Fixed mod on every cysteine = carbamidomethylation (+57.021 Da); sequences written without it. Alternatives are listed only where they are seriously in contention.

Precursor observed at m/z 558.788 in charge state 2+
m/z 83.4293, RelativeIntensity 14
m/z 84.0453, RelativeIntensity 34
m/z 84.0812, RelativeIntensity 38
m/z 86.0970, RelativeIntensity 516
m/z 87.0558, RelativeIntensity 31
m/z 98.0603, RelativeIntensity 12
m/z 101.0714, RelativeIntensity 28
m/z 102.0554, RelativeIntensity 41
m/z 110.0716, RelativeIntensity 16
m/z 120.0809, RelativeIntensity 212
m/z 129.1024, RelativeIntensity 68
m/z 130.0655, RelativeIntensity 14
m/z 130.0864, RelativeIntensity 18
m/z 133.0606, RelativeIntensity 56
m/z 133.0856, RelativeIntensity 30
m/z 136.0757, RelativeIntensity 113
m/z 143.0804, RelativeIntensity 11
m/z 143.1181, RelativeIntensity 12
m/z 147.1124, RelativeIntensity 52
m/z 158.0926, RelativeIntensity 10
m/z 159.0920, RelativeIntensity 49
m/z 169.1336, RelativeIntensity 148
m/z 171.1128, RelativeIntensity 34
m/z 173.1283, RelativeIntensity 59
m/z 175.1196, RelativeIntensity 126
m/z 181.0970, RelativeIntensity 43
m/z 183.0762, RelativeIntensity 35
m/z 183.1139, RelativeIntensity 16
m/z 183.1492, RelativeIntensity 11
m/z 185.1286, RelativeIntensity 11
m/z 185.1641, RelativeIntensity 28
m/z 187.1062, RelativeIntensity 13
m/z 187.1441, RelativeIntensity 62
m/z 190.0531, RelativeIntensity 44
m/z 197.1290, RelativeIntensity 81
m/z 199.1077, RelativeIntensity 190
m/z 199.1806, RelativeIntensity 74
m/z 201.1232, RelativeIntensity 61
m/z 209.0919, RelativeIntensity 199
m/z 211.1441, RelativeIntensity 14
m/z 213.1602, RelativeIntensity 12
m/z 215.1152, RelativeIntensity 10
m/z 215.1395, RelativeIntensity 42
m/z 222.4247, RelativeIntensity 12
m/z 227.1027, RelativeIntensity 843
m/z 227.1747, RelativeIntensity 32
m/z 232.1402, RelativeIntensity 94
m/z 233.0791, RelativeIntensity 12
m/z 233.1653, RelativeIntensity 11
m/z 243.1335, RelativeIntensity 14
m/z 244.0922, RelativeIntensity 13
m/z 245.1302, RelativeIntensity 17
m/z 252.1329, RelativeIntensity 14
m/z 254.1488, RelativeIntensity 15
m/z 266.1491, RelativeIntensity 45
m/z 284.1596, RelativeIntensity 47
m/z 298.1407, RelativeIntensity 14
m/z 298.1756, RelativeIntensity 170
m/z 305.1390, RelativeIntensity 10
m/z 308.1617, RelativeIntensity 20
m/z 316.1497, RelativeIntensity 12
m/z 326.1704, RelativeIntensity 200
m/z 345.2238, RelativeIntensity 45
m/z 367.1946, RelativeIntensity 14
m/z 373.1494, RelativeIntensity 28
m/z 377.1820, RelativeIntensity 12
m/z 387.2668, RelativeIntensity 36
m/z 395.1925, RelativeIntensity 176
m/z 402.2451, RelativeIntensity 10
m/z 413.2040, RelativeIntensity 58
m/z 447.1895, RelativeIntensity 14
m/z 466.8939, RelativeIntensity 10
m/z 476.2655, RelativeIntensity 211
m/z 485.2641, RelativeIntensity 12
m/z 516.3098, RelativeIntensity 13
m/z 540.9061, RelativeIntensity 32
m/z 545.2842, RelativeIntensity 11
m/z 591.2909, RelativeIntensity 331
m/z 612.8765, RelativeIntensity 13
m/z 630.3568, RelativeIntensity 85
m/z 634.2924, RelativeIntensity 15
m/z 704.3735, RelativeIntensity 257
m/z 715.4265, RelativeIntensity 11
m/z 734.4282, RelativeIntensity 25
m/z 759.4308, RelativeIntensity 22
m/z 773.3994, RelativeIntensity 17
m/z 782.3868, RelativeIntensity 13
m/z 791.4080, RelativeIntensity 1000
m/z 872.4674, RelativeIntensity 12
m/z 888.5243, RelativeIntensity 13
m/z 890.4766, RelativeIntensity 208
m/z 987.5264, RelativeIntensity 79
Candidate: (+27.99)-TPVSLDMLGR
Assignment confidence: fair
Close rivals: T(+27.99)PVSLDMLGR (speculative)
Measured neutral mass: 1115.561 Da
Fragment assignments for the first candidate: y7 (791.4080), b2 (227.1027), imm L/I (86.0970), y5 (591.2909), y6 (704.3735), y4 (476.2655), y8 (890.4766), b3 (326.1704), b2-H2O (209.0919), a2 (199.1077), b4-H2O (395.1925), a3 (298.1756), PV-CO internal (169.1336), y1 (175.1196), y2 (232.1402), PV internal (197.1290), y9 (987.5264), SL internal (201.1232), SL-CO internal (173.1283), b4 (413.2040), PVS internal (284.1596), PVS-H2O internal (266.1491), y3 (345.2238), a1 (102.0554), LG internal (171.1128), b3-H2O (308.1617), ML internal (245.1302), y7-H2O (773.3994), SL-H2O internal (183.1139), SLDM internal (447.1895), SLD-H2O internal (298.1407), VS internal (187.1062), LG-CO internal (143.1181), y9-H2O++ (485.2641), y8-H2O (872.4674), SLD internal (316.1497), y1-NH3 (158.0926), y2-NH3 (215.1152)

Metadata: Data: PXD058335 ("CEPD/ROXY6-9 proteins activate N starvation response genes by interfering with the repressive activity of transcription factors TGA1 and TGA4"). Sample organism: Arabidopsis thaliana. Proximity labeling (TurboID) was used to identify proteins near the glutaredoxin-like protein ROXY9/CEPD in Arabidopsis roots, to understand how CEPDs activate nitrogen starvation response genes through TGA1/TGA4 transcription factors. Roots from UBQ10:HA2-TurboID-ROXY9 lines (cepd quadruple mutant background) and a UBQ10:HA2-TurboID control line, grown under full-nutrition or full-to-low nitrogen transfer regimes, were biotin-labeled in 4 independent experiments. Sample details: strain: Col-0; material: root; treatment: biotin 150 µM, 1 h; extract: streptavidin pull-down of biotinylated proteins. The enzyme used for digestion was trypsin. Data acquired on Q Exactive HF. Fragment peaks have been charge-reduced to 1+ wherever their charge could be determined.